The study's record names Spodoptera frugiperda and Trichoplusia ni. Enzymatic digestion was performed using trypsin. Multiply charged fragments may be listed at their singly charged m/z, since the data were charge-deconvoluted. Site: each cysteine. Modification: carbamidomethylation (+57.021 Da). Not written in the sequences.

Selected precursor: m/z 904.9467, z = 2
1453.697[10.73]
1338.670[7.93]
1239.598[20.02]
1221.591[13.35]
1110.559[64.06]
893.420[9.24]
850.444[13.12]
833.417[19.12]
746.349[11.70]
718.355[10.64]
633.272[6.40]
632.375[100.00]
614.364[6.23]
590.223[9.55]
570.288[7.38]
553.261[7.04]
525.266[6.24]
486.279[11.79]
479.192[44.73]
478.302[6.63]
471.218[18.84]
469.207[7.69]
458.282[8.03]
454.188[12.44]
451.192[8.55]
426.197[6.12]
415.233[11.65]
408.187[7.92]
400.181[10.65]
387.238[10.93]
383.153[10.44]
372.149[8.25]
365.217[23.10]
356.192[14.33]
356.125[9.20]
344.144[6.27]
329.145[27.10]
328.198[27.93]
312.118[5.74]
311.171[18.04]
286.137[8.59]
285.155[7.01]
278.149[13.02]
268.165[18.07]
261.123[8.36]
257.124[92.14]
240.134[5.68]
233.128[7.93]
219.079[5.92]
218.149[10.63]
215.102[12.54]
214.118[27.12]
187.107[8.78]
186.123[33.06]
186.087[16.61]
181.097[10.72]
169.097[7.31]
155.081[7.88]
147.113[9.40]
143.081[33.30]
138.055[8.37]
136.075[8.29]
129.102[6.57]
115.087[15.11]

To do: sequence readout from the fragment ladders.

The precursor m/z of 904.9467 at charge 2+ translates to a neutral mass of 1807.879 Da.

From a start of water plus a proton (19.018), the y ions read from the C-terminal end:
y1 147.113: +128.095 = K
y2 218.149: +71.036 = A
y3 365.217: +147.068 = F
y4 478.302: +113.085 = L/I
y6 632.375: +154.073 = a mass that would fit G + P
y ion 850.444: +218.069 = a mass that would fit A + M(+15.99), or M + S
y ion 1110.559: +260.115 = a mass that would fit L/I + M(+15.99), or P + Y
y ion 1239.598: +129.039 = E
y ion 1338.670: +99.072 = V
y ion 1453.697: +115.027 = D
Spacing between the final y ion and MH+: 355.19 = a gap of unknown composition

b ions: N-terminus first, starting mass one proton (1.007):
b2 143.081: +142.074 = maybe A + A
b3 257.124: +114.043 = N
b4 356.192: +99.068 = V
b5 471.218: +115.026 = D
b6 570.288: +99.070 = V

That gives <142.074>NVDVE<260.115><218.069><154.073>LFAK; these steps do not settle the rest. I and L are not distinguished.

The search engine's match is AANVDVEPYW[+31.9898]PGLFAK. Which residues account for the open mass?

142.074 = AA (calculated 142.074)
260.115 = PY (calculated 260.116)
218.069 = W[+31.9898] (calculated 218.069)
154.073 = PG (calculated 154.074)
The peptide's calculated mass is 1807.878 Da.

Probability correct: 0.90
What each peak is: y1 at 147.113 | y2 at 218.149 | y3 at 365.217 | y4 at 478.302 | y6 at 632.375 | y7 at 850.444 | y9 at 1110.559 | y10 at 1239.598 | y11 at 1338.670 | y12 at 1453.697 | b2 at 143.081 | b3 at 257.124 | b4 at 356.192 | b5 at 471.218 | b6 at 570.288 | y1-18 at 129.102 | y7-17 at 833.417 | y10-18 at 1221.591 | b5-17 at 454.188 | b6-17 at 553.261 | a2 at 115.087 | a4 at 328.198 | int PG at 155.081 | int AN at 186.087 | int NV-28 at 186.123 | int VD-28 at 187.107 | int NV at 214.118 | int VD at 215.102 | int PY-28 at 233.128 | int PY at 261.123 | int PGL at 268.165 | int ANV at 285.155 | int NVD at 329.145 | int DVE at 344.144 | int ANVD at 400.181 | int PGLF at 415.233 | int PYW[+31.9898] at 479.192 | int PYW[+31.9898]PGL at 746.349 | immonium Y at 136.075